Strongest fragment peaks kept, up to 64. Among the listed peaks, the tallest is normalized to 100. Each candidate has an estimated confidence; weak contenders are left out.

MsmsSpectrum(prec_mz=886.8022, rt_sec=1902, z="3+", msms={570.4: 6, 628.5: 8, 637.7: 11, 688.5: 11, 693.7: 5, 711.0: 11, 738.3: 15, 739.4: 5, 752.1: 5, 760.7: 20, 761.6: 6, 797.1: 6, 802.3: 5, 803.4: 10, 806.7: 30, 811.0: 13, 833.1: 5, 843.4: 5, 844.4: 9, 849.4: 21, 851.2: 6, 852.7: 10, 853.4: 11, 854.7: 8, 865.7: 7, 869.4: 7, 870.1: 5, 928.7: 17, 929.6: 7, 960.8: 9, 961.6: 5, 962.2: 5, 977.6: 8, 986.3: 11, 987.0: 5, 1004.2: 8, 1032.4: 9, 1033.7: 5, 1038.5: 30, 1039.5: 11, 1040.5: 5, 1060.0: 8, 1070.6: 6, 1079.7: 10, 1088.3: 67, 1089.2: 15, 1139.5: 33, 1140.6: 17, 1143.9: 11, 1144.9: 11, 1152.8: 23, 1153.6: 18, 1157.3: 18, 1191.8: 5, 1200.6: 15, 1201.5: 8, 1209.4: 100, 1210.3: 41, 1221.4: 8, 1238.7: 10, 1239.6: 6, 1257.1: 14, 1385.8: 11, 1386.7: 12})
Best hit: LKLEGFDTQKIFVTGQDYNDKAK [almost certain]
Modifications: none
Error: +5.5 ppm
Bond coverage: 17 of 22
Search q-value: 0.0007
Source protein: 46 kDa surface antigen (p46, P0C0J8)
Peak identities: 738.3 = y6 | 853.4 = y7 +D | 1038.5 = y9 +GQ | 1139.5 = y10 +T | 570.4 = y10²⁺ | 1238.7 = y11 +V | 1385.8 = y12 +F | 693.7 = y12²⁺ | 928.7 = y16²⁺ | 986.3 = y17²⁺ +D | 1060.0 = y18²⁺ +F | 1088.3 = y19²⁺ +G | 1152.8 = y20²⁺ +E | 1209.4 = y21²⁺ +L | 806.7 = y21³⁺ | 849.4 = y22³⁺ +K | 688.5 = b6 | 803.4 = b7 +D | 1032.4 = b9 +TQ | 637.7 = b11²⁺ +KI | 711.0 = b12²⁺ +F | 760.7 = b13²⁺ +V | 811.0 = b14²⁺ +T | 1157.3 = b20²⁺ | 1221.4 = b21²⁺ +K | 1257.1 = b22²⁺ +A | 628.5 = b11-H2O²⁺ | 1033.7 = b18-H2O²⁺ | 739.4 = y6 13C | 1039.5 = y9 13C | 1140.6 = y10 13C | 1239.6 = y11 13C | 1386.7 = y12 13C

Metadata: Species listed for the study: Mesomycoplasma hyopneumoniae J and Mesomycoplasma hyopneumoniae 7448. The study compares proteome responses to heat and oxidative stress between a pathogenic (7448) and a non-pathogenic (J) strain of Mycoplasma hyopneumoniae. Cultures of each strain were grown under control or stress conditions, with biological replicates each analysed twice by LC-MS/MS. The sample: strain: 7448; treatment: control (no stress). Digestion was done with trypsin. Fragmentation was carried out by CID, with LTQ Orbitrap Elite as the instrument. Expect fragment mass errors of up to 0.5 m/z.